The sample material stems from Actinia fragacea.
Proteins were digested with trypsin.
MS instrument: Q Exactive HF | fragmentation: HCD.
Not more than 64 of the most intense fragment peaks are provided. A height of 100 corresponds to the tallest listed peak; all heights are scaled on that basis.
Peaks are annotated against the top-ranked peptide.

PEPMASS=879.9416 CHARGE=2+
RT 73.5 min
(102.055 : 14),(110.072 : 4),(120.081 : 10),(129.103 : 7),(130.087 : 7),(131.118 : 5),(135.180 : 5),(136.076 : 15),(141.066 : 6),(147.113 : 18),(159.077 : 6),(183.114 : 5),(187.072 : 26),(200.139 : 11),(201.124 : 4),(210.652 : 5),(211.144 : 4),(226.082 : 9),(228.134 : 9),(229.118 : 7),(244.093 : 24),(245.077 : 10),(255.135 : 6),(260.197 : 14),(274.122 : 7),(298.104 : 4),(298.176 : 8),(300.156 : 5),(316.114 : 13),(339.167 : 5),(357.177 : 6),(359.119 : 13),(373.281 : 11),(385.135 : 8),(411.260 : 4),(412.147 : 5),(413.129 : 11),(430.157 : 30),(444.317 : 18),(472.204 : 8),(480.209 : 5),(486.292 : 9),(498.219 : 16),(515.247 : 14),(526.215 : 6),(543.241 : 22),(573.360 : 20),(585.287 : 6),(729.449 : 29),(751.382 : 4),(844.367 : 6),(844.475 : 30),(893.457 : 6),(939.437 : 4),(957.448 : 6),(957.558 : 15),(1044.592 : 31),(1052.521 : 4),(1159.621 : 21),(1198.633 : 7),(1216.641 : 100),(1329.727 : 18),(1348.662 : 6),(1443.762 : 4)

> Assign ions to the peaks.
y1: 147.113
y2: 260.197
y3: 373.281
y4: 444.317
y5: 573.360
y7: 729.449
y8: 844.475
y9: 957.558
y10: 1044.592
y11: 1159.621
y12: 1216.641
y13: 1329.727
y14: 1443.762
b2: 187.072
b3: 316.114
b4: 430.157
b5: 543.241
y1-H2O: 129.103
y1-NH3: 130.087
y12-H2O: 1198.633
b3-H2O: 298.104
b4-H2O: 412.147
b4-NH3: 413.129
b5-NH3: 526.215
a2: 159.077
a5: 515.247
int(SL-H2O): 183.114
int(NL-CO): 200.139
int(SL): 201.124
int(EN-H2O): 226.082
int(NL): 228.134
int(LD): 229.118
int(EN): 244.093
int(DE): 245.077
int(VEA): 300.156
int(ENL-H2O): 339.167
int(ENL): 357.177
int(DEN): 359.119
int(DENL): 472.204
imm E: 102.055

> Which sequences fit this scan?
ADENLGDSLDGVEALIK (99%)

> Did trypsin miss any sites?
None were missed.

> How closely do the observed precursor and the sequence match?
theoretical_mz=879.9414; error=+0.2 ppm.

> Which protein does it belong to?
Spectrin alpha chain, non-erythrocytic 1-like (LOC116308157, A0A6P8J9G7, Actinia tenebrosa), residues 494 to 510.

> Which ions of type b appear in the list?
b2, b3, b4 and b5.